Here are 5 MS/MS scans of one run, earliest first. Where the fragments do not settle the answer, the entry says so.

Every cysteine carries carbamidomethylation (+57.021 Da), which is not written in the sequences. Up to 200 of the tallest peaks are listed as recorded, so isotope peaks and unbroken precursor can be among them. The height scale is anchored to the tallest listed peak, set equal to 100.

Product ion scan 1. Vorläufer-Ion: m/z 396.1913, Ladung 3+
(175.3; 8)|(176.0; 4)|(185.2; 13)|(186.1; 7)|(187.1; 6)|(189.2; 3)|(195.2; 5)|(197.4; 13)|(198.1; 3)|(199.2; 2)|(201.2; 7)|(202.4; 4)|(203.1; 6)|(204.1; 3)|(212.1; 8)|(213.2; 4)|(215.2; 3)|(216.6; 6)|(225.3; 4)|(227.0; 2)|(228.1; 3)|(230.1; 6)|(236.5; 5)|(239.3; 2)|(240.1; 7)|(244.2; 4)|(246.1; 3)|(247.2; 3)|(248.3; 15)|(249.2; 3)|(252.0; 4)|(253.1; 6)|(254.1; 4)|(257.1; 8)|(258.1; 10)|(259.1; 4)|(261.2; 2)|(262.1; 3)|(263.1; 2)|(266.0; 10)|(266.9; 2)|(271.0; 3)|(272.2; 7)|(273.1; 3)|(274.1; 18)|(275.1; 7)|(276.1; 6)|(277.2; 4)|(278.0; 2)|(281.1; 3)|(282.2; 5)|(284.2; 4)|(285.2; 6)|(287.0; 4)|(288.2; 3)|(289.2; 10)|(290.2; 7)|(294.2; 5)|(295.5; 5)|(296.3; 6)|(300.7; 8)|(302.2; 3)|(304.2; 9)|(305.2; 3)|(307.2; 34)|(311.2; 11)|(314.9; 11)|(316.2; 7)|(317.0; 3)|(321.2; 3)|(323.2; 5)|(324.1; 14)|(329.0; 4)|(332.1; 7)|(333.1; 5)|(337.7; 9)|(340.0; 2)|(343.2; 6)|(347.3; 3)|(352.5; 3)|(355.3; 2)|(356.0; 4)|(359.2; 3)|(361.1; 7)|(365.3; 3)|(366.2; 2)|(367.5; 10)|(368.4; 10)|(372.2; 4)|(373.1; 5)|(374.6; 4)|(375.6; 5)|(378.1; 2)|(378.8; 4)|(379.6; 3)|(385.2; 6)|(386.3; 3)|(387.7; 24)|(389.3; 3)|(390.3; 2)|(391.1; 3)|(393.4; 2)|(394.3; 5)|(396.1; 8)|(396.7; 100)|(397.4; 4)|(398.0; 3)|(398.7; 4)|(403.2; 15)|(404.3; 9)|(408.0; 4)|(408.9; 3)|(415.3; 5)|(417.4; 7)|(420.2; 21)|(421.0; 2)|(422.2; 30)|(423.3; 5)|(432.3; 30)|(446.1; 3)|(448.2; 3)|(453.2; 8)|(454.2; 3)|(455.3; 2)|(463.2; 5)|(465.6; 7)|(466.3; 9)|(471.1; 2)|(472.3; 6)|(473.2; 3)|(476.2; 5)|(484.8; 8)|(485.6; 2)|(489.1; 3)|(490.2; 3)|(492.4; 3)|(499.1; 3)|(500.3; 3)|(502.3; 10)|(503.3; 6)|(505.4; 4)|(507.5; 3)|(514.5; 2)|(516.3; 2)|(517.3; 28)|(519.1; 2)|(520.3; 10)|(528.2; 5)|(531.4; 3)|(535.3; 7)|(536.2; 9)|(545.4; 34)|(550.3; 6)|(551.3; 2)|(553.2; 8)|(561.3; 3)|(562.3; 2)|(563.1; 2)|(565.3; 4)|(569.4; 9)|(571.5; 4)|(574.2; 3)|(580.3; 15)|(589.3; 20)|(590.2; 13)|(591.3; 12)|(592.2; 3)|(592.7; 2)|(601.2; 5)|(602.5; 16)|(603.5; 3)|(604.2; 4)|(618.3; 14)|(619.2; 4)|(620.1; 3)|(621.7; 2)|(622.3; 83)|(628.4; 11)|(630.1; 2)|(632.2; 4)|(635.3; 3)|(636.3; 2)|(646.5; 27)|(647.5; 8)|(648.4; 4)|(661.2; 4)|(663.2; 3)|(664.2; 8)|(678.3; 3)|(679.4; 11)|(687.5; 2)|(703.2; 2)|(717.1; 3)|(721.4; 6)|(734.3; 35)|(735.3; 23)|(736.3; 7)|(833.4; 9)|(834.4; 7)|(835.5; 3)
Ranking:
* AANPVSGHYDR (confidence 85%)
Chemical formula: C50H75N17O17
Monoisotopic mass: 1185.5527 Da
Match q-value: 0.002
Precursor neutral mass: 1185.552 Da
Order not fixed by the main ion series: A1-N3, V5-S6, G7-R11
Peaks accounted for:
324.1	y5^2
833.4	y7
417.4	y7^2
257.1	b3
367.5	y6^2 or b8^2
453.2	y3 or b5
734.3	y6 or b8

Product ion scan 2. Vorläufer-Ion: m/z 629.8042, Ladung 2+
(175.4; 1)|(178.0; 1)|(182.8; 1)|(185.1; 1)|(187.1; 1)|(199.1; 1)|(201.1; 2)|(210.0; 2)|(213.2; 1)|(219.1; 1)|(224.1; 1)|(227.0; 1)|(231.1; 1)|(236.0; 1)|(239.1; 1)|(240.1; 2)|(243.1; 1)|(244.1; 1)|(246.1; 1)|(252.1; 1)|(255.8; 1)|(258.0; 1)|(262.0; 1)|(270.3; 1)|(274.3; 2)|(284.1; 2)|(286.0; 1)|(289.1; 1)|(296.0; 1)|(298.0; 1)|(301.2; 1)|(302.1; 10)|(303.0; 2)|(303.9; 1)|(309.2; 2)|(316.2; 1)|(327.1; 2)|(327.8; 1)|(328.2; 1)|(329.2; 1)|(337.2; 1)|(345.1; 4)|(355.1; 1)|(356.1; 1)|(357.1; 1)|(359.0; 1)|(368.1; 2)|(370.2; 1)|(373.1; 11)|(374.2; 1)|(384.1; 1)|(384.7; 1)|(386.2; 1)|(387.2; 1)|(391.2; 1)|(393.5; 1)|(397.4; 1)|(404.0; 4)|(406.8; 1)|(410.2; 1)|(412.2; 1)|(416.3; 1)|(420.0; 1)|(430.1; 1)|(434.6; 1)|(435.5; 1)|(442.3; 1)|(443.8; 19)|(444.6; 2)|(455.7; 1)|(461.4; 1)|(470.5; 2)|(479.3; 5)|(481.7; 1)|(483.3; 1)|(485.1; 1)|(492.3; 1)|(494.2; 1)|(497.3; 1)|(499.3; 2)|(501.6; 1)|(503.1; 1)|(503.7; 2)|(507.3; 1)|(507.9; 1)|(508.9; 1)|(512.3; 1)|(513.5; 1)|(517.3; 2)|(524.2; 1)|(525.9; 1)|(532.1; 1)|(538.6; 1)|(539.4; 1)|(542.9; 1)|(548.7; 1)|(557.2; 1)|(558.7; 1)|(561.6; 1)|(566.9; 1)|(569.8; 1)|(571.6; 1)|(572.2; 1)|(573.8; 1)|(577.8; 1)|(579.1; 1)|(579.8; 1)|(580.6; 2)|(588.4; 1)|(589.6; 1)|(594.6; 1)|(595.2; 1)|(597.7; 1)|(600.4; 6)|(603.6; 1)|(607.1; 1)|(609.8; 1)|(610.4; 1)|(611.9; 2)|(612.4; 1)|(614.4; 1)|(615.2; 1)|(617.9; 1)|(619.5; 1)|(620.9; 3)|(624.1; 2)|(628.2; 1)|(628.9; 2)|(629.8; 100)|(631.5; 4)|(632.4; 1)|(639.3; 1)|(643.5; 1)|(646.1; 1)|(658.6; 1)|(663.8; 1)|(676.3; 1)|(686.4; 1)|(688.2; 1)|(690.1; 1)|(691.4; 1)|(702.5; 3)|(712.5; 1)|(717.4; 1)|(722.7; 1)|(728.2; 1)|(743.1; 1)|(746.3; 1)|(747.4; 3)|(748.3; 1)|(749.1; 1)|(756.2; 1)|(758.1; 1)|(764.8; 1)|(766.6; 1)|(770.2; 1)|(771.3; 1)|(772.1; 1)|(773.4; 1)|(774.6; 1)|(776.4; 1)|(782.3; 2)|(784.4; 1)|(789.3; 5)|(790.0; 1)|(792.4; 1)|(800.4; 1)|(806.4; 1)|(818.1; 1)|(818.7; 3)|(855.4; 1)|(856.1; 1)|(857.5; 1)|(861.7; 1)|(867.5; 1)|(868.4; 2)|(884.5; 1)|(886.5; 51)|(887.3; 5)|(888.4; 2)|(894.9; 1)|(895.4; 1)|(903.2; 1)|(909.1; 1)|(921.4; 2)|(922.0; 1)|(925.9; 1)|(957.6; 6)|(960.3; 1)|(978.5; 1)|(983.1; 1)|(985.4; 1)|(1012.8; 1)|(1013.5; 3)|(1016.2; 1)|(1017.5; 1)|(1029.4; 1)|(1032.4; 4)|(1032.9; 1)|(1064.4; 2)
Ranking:
* N[Deamidated]GEAPSAQVTQR (confidence 99%)
Chemical formula: C50H83N17O21
Monoisotopic mass: 1257.5949 Da
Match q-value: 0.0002
Precursor neutral mass: 1257.594 Da
Order not fixed by the main ion series: N1-E3, A7-R12
Peaks accounted for:
702.5	y6
789.3	y7
886.5	y8
443.8	y8^2
957.6	y9
479.3	y9^2
302.1	b3
373.1	b4
868.4	y8-18
284.1	b3-18
345.1	a4
374.2	b4+i
887.3	y8+i

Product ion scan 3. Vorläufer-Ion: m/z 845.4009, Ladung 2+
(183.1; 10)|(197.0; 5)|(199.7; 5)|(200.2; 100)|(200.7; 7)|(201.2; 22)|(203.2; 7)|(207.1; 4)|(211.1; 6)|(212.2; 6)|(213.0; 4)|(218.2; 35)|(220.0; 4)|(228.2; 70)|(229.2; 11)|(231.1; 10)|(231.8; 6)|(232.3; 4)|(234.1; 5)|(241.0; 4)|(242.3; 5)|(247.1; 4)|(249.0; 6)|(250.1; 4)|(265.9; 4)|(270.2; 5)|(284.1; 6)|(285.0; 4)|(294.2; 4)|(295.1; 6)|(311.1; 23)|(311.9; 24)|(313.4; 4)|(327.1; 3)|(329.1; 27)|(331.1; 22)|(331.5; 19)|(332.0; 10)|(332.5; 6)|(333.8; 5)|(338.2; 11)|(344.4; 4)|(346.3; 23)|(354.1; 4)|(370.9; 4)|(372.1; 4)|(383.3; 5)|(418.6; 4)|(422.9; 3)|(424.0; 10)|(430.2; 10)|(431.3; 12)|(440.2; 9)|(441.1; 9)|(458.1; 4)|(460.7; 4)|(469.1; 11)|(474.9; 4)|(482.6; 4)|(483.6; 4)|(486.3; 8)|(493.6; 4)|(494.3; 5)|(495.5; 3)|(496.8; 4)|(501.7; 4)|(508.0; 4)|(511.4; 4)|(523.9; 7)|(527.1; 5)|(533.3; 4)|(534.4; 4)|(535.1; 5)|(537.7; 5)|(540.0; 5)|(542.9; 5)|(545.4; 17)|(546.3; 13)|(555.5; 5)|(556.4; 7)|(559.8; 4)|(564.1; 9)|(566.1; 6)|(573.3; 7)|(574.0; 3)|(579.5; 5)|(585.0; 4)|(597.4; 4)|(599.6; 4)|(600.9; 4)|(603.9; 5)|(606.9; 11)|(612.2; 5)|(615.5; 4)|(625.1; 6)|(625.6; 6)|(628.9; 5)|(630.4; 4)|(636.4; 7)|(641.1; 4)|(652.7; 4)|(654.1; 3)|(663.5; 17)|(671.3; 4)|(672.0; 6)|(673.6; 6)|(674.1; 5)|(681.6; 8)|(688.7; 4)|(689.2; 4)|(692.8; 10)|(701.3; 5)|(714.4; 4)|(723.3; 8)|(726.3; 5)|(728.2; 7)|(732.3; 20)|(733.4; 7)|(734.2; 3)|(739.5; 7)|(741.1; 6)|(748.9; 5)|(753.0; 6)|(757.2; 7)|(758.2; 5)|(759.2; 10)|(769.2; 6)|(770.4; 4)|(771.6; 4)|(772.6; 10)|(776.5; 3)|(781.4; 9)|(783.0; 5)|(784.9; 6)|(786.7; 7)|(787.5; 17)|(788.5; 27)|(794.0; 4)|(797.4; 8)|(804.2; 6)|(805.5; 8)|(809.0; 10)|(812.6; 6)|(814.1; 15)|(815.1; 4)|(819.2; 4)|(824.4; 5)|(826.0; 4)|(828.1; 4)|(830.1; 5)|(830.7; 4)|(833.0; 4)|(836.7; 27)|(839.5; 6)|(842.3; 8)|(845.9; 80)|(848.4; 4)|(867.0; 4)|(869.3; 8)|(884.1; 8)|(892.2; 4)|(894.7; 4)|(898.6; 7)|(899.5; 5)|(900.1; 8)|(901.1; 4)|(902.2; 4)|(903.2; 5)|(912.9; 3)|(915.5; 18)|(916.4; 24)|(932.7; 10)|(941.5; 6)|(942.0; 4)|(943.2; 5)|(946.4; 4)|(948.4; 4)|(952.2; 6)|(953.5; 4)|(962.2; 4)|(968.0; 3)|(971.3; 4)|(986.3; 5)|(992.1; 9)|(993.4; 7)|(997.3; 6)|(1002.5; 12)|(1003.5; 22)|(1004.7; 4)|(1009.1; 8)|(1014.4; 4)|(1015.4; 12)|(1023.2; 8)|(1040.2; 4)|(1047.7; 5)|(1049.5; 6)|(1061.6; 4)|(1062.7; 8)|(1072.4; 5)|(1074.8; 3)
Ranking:
* NLTEDNSQN[Deamidated]QDVIAK (confidence 55%)
* NLTEDN[Deamidated]SQNQDVIAK (confidence 20%)
* NLTEDNSQ[Deamidated]NQDVIAK (confidence 15%)
* NLTEDNSQNQ[Deamidated]DVIAK (confidence 5%)
Too few site-determining ions to place the modification firmly.
Precursor neutral mass: 1688.787 Da
Peaks accounted for for the leading candidate:
218.2	y2
331.1	y3
545.4	y5
788.5	y7
916.4	y8
1003.5	y9
681.6	y12^2
228.2	b2
329.1	b3
573.3	b5
211.1	b2-17
311.1	b3-18
440.2	b4-18
441.1	b4-17
200.2	a2
430.2	y4 or a4
836.7	prec-18^2
1004.7	y9+i

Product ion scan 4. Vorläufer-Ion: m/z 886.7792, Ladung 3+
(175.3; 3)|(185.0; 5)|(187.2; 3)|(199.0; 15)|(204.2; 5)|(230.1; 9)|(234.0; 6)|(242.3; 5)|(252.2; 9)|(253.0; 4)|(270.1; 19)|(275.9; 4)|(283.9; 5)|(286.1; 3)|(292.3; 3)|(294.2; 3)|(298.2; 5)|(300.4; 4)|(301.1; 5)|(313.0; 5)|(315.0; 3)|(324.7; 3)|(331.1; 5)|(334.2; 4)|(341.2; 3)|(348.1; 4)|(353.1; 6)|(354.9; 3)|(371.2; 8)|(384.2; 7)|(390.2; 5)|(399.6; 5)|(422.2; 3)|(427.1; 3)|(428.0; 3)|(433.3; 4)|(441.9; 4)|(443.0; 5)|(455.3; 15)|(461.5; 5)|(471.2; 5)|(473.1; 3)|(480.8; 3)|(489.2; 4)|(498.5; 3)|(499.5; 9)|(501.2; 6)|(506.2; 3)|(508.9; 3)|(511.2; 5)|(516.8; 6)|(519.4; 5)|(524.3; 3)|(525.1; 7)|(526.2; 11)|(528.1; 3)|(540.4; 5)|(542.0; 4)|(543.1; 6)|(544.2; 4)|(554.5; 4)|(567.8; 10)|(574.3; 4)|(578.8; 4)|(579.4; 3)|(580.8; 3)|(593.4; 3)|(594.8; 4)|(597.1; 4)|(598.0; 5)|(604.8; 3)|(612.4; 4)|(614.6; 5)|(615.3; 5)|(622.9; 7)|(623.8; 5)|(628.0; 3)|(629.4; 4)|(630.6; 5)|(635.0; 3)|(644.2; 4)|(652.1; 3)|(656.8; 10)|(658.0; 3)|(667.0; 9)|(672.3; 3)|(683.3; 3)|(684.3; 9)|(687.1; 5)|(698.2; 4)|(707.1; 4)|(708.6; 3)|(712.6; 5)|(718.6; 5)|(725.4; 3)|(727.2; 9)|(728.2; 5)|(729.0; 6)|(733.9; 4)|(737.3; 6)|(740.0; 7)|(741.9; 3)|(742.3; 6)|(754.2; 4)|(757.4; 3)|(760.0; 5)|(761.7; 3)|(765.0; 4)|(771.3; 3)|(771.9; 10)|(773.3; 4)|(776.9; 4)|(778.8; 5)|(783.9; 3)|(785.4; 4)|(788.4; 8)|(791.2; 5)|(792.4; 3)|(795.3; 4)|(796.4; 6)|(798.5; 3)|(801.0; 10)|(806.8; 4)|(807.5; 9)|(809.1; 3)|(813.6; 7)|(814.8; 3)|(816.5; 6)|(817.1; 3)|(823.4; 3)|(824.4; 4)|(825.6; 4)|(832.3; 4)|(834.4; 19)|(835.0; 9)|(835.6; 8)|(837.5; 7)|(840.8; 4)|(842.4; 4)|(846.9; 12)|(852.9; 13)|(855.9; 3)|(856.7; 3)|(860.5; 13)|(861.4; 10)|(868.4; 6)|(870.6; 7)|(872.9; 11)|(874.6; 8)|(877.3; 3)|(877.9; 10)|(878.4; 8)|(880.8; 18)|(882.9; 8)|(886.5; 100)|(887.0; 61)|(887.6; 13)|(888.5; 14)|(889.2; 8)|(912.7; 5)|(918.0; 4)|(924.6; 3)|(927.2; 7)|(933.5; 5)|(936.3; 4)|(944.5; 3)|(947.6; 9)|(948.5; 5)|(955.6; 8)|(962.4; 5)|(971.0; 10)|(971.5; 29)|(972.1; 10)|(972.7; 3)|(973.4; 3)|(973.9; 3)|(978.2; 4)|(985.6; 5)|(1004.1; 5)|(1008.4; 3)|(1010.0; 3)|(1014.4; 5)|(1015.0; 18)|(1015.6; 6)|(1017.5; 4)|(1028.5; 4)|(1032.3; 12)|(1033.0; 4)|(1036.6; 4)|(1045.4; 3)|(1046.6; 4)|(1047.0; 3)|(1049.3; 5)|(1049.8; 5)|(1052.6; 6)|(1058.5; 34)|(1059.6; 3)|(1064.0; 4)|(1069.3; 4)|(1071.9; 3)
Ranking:
* TPATTASSPVTTAQVHCLPLSSSSTR selected as M+1 (confidence 98%)
Chemical formula: C110H185N33O41S
Monoisotopic mass: 2656.3126 Da
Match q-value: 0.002
Precursor neutral mass: 2657.316 Da (M+1 peak)
Order not fixed by the main ion series: T5-A6, S7-V10, A13-C17, L20-R26
Peaks accounted for:
737.3	y7
834.4	y8
947.6	y9
771.9	y14^2
872.9	y16^2
852.9	y25^3
199.0	b2
270.1	b3
371.2	b4
543.1	b6
846.9	b17-18^2 or y25-18^3
880.8	prec-18^3
948.5	y9+i

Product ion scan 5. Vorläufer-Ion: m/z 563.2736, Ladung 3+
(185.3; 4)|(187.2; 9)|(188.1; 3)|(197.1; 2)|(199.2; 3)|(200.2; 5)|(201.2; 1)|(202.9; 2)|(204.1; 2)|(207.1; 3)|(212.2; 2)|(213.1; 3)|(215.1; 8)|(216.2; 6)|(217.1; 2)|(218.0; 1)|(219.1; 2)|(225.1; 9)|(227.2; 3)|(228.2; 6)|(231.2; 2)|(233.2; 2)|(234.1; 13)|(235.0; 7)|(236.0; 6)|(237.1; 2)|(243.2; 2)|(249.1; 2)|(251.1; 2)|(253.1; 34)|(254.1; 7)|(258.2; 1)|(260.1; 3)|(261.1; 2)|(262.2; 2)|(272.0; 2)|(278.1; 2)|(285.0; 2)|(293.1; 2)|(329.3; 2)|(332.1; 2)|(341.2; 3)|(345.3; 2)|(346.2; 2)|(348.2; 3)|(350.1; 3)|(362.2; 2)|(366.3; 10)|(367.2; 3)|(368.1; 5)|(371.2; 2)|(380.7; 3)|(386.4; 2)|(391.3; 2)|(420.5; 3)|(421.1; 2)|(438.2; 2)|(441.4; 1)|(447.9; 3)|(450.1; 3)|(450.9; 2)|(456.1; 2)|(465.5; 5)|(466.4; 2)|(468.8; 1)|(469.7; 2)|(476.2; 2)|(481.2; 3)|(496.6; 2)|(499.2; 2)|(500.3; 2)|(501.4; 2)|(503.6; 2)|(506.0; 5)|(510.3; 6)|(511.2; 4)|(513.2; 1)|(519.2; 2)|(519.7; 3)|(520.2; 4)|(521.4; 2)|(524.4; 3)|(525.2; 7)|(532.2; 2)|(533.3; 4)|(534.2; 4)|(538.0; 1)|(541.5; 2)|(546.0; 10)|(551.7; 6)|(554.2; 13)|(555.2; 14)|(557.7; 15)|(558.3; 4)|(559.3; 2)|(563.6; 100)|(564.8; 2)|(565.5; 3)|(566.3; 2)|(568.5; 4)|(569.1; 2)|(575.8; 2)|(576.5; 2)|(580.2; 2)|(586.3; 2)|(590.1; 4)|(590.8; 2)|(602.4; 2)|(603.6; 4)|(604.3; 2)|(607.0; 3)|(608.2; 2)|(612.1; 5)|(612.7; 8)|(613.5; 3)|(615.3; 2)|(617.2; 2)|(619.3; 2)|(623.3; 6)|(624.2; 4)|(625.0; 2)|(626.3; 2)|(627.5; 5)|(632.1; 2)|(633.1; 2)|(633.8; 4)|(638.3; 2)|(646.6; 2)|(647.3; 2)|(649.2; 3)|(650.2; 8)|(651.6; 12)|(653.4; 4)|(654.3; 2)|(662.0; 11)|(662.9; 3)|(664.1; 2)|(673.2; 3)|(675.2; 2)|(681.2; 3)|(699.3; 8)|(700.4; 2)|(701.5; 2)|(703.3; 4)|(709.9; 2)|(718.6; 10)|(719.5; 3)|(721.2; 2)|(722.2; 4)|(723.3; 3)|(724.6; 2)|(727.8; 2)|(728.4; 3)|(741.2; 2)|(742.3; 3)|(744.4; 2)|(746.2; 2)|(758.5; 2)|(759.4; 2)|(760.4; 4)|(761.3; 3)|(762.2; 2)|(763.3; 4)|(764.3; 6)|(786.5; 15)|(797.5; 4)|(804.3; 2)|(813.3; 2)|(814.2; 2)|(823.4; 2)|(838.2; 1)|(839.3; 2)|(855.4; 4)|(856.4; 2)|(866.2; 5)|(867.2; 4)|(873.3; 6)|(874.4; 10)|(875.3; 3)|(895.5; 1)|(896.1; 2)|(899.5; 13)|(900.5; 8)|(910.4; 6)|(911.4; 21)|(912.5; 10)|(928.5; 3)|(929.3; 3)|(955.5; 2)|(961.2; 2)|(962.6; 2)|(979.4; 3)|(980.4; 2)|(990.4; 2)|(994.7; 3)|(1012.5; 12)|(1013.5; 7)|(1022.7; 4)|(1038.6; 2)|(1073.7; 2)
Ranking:
* DHLVNAYN[Deamidated]HLFESK (confidence 65%)
* DHLVN[Deamidated]AYNHLFESK (confidence 30%)
Too few site-determining ions to place the modification firmly.
Precursor neutral mass: 1686.799 Da
Peaks accounted for for the leading candidate:
234.1	y2
510.3	y4
623.3	y5
760.4	y6
1038.6	y8
555.2	y9^2
662.0	y11^2
718.6	y12^2
786.5	y13^2
253.1	b2
366.3	b3
650.2	b6
813.3	b7
928.5	b8
533.3	b9^2
348.2	b3-18
225.1	a2
557.7	prec-18^3
367.2	b3+i

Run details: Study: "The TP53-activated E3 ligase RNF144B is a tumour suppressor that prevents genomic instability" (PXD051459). Organism of origin: Mus musculus. The study asks which proteins the TP53 target E3 ubiquitin ligase RNF144B controls during suppression of transformation. Oncogene-expressing (E1A and HRas G12V) mouse embryonic fibroblasts carrying a control shRNA against Renilla luciferase or an shRNA against Rnf144b were compared by label-free steady-state proteomics in three biological replicates each. GFP-sorted MEFs lysed in 6 M urea/200 mM ammonium bicarbonate, sonicated, digested with trypsin and Lys-C; 2 µg analysed label-free by LC-MS/MS with a 90 min gradient on an Orbitrap Eclipse; Proteome Discoverer/Mascot search. Sample conditions: material: oncogene-expressing (E1A, HRas G12V) mouse embryonic fibroblasts; genotype: Rnf144b knockdown (shRNA); medium: DMEM with 10% FBS. Peptides were generated by digestion with trypsin. The instrument in this experiment was Orbitrap Eclipse; ions were fragmented by HCD. Low-resolution MS/MS; allow 0.5 m/z on fragment masses.